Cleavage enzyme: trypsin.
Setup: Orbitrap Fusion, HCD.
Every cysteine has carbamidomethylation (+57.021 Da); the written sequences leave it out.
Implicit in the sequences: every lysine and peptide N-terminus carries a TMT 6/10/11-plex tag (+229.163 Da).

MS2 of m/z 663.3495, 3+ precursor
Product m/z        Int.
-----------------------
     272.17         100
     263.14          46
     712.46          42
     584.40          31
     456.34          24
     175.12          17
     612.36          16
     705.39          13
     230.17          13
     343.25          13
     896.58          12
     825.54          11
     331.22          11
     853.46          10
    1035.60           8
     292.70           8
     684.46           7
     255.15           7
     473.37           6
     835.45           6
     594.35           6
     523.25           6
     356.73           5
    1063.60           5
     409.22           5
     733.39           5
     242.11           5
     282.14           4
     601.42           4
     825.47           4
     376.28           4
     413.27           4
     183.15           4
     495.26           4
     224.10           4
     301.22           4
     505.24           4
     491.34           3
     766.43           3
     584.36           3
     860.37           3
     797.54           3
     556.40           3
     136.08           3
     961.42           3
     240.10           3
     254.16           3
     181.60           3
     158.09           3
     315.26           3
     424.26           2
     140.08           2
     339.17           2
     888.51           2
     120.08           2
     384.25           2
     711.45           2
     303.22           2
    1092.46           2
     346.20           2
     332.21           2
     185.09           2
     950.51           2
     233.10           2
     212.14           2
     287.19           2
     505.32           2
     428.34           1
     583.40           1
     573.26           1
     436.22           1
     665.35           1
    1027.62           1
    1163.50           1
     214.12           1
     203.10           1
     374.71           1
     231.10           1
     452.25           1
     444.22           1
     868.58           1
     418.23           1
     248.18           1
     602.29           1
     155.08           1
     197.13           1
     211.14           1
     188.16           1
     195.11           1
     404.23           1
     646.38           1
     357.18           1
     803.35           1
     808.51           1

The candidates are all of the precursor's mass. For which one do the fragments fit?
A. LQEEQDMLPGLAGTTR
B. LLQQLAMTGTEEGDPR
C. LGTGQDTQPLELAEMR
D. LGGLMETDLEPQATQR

Choice B (LLQQLAMTGTEEGDPR).

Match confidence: 99%
Annotation: 158.09 is y1-NH3, 175.12 is y1, 203.10 is internal-TE-CO, 230.17 is tag ion, 231.10 is internal-TE, 233.10 is internal-MT, 254.16 is y2-H2O, 255.15 is y2-NH3, 272.17 is y2, 315.26 is a1, 343.25 is b1, 428.34 is a2, 444.22 is y4, 456.34 is b2, 556.40 is a3, 573.26 is y5, 584.40 is b3, 684.46 is a4, 712.46 is b4, 797.54 is a5, 803.35 is y7, 808.51 is b5-NH3, 825.54 is b5, 860.37 is y8, 868.58 is a6, 896.58 is b6, 961.42 is y9, 1027.62 is b7, 1092.46 is y10, 1163.50 is y11